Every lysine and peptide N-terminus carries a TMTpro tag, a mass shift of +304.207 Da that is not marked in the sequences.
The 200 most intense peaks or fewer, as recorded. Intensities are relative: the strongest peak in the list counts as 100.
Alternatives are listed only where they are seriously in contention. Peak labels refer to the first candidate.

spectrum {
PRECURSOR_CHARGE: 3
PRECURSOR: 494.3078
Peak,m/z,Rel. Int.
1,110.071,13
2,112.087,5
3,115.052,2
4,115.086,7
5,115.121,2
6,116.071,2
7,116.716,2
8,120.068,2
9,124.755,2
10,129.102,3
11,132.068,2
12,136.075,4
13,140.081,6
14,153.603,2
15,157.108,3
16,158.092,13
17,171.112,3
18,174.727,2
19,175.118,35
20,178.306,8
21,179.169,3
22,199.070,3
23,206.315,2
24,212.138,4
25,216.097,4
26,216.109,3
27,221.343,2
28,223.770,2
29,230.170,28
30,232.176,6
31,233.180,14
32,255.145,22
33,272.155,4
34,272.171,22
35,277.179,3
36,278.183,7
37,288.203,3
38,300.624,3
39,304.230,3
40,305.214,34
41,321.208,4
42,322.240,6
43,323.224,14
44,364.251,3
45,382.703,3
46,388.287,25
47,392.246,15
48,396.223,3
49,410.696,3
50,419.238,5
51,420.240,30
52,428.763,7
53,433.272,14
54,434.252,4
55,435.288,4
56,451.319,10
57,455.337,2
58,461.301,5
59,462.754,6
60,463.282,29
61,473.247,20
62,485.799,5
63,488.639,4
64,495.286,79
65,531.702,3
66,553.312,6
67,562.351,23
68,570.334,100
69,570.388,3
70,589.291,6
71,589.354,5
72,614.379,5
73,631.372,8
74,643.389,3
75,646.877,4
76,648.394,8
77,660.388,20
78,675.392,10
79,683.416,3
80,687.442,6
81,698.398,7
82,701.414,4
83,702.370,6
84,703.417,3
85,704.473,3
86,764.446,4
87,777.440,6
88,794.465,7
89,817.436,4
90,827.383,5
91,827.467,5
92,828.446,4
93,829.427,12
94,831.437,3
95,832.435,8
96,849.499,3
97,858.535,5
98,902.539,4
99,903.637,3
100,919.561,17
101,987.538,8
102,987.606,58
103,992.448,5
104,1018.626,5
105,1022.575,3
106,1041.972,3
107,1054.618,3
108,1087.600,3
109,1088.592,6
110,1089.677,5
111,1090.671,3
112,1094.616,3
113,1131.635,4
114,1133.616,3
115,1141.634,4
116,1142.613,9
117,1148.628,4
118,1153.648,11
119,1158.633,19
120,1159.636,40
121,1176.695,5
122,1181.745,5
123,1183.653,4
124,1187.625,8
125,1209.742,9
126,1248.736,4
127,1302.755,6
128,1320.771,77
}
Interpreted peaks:
* 175.12 = y1 +R
* 272.17 = y2 +P
* 704.47 = y3 +K
* 919.56 = y5 +SQ
* 1018.63 = y6 +V
* 392.25 = b1 +S
* 463.28 = b2 +A
* 562.35 = b3 +V
* 777.44 = b5 +SQ
* 1209.74 = b6 +K
* 157.11 = y1-18
* 158.09 = y1-17
* 255.15 = y2-17
* 687.44 = y3-17
* 902.54 = y5-17
* 631.37 = b4-18
* 364.25 = a1
* 435.29 = a2
* 1181.75 = a6
* 648.39 = internal SQK
* 112.09 = imm. R-17
* 305.21 = intact tag
First choice: SAVSQKPR
Conf.: 0.99
Calculated mass: 1479.9019 Da
Error: -0.2 ppm
Explained intensity: 23%
Bond coverage: 6 of 7
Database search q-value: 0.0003
From protein: Carboxy-terminal domain RNA polymerase II polypeptide A small phosphatase 1 (Ctdsp1, P58466)
Protein positions: 27-34
Measured neutral mass: 1479.902 Da
Residues whose order the peaks leave open: S4-Q5

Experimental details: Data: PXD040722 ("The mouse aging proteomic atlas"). The material is from Mus musculus. Sample conditions: strain: C57BL/6J; genotype: wild type; mixed in run: ages 6, 15, 24 and 30 months. The enzyme used for digestion was trypsin. Spectrometer: Orbitrap Fusion Lumos.